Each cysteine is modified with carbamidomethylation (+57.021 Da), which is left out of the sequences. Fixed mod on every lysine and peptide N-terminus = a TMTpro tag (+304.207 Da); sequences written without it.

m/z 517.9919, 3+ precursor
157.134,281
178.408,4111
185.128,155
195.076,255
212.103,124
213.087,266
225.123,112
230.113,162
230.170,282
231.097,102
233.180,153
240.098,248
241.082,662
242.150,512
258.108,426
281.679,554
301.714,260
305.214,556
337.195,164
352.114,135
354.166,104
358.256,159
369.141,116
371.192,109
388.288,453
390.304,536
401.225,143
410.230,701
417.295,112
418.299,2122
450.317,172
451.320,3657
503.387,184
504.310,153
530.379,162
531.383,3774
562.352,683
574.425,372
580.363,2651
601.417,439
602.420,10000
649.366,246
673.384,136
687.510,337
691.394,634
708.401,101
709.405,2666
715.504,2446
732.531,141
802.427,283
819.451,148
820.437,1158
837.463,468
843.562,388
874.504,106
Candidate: LLALQEEK
Probability: 99%
Runners-up: none
Modifications: only the fixed ones
Formula: C58[13C]14H124N12[15N]4O20
Share of listed intensity explained: 79%
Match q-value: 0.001
Protein: G protein pathway suppressor 2 (GPS2, Q13227)
Position in protein: 76-83
Protein's organism: Homo sapiens
Neutral mass: 1550.954 Da
Peak annotations:
157.134,281 [internal LA-28]
178.408,4111 [n/a]
185.128,155 [internal LA]
195.076,255 [n/a]
212.103,124 [n/a]
213.087,266 [n/a]
225.123,112 [n/a]
230.113,162 [internal QE-28]
230.170,282 [n/a]
231.097,102 [n/a]
233.180,153 [n/a]
240.098,248 [internal QE-18]
241.082,662 [n/a]
242.150,512 [internal LQ]
258.108,426 [internal QE]
281.679,554 [y2-18^2]
301.714,260 [n/a]
305.214,556 [whole tag]
337.195,164 [n/a]
352.114,135 [n/a]
354.166,104 [n/a]
358.256,159 [n/a]
369.141,116 [n/a]
371.192,109 [internal LQE]
388.288,453 [n/a]
390.304,536 [a1]
401.225,143 [n/a]
410.230,701 [y4-18^2]
417.295,112 [n/a]
418.299,2122 [b1]
450.317,172 [n/a]
451.320,3657 [y1]
503.387,184 [a2]
504.310,153 [n/a]
530.379,162 [n/a]
531.383,3774 [b2]
562.352,683 [y2-18]
574.425,372 [a3]
580.363,2651 [y2]
601.417,439 [n/a]
602.420,10000 [b3]
649.366,246 [n/a]
673.384,136 [n/a]
687.510,337 [a4]
691.394,634 [y3-18]
708.401,101 [n/a]
709.405,2666 [y3]
715.504,2446 [b4]
732.531,141 [n/a]
802.427,283 [n/a]
819.451,148 [y4-18]
820.437,1158 [y4-17]
837.463,468 [y4]
843.562,388 [b5]
874.504,106 [n/a]

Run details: The sample analysed here came from Homo sapiens. Digested with trypsin. The measurements used Orbitrap Fusion Lumos as the mass spectrometer and HCD for fragmentation.